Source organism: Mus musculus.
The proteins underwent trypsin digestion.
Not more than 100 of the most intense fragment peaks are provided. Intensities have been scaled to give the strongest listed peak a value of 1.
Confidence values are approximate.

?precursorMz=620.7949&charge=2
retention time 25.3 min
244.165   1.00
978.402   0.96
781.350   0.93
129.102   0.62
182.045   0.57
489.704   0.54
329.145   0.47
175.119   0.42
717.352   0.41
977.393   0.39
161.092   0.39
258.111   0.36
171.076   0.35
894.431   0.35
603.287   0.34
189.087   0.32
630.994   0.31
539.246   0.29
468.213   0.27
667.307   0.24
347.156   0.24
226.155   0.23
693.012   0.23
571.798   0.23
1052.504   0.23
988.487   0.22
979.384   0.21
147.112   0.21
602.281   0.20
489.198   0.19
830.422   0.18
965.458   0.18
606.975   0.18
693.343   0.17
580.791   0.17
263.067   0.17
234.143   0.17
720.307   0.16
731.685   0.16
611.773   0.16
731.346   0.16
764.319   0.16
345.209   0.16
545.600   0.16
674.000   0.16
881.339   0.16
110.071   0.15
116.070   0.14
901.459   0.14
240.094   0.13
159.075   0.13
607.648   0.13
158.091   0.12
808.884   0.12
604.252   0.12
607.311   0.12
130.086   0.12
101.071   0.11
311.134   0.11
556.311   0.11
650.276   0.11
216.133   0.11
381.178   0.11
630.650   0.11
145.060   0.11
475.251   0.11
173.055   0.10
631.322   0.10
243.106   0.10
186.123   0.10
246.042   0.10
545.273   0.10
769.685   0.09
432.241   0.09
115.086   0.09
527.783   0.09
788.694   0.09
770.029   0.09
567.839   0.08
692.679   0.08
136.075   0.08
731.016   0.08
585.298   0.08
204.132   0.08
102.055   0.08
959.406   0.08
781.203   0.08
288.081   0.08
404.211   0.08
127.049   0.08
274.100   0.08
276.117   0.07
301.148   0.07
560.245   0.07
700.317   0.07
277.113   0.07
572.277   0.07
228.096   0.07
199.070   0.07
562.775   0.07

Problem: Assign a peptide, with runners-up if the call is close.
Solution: TSSAINQASM[Oxidation]SK (confidence 0.99)

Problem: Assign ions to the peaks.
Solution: 101.071 is Q immonium, 129.102 is y1-H2O, 130.086 is y1-NH3, 147.112 is y1, 161.092 is a2, 171.076 is b2-H2O, 189.087 is b2, 216.133 is y2-H2O, 234.143 is y2, 258.111 is b3-H2O, 276.117 is b3, 329.145 is b4-H2O, 347.156 is b4, 381.178 is y3, 404.211 is y4-CH4SO, 468.213 is y4, 475.251 is y5-CH4SO, 539.246 is y5, 650.276 is y6-NH3, 667.307 is y6, 717.352 is y7-CH4SO, 764.319 is y7-NH3, 781.350 is y7, 894.431 is y8, 965.458 is y9, 1052.504 is y10

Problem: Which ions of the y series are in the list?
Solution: y1, y2, y3, y4, y5, y6, y7, y8, y9 and y10.

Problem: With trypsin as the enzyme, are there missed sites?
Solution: Missed cleavages: none.